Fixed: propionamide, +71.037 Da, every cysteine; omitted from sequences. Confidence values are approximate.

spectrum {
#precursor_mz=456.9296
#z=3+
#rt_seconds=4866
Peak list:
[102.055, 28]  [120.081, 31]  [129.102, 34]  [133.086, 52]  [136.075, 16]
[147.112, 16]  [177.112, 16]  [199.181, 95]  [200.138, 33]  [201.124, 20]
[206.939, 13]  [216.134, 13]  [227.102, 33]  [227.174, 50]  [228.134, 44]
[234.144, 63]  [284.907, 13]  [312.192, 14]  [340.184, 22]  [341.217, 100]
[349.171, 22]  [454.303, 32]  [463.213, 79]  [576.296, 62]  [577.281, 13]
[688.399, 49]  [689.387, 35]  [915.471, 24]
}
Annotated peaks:
y1	147.112
y2	234.144
y3	349.171
y4	463.213
y5	576.296
y6	689.387
y8	915.471
b2	227.174
b3	341.217
b4	454.303
y1-H2O	129.102
y2-H2O	216.134
a2	199.181
int(LN-CO)	200.138
int(PE)	227.102
int(LN)	228.134
int(LPE)	340.184
imm E	102.055
Peptide matches:
  ILNLPELINDSK: near certain
Theoretical neutral mass: 1367.7660 Da
Matched intensity: 77%
Stretches of unproven order: P5-E6

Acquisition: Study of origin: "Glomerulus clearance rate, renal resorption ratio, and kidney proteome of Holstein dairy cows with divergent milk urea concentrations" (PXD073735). Sample source (organism): Bos taurus. Sample details: strain: German Holstein; material: kidney cortex and medulla; medium: total mixed ration, 15% crude protein. Proteolytic enzyme: trypsin. Acquisition instrument: Q Exactive HF.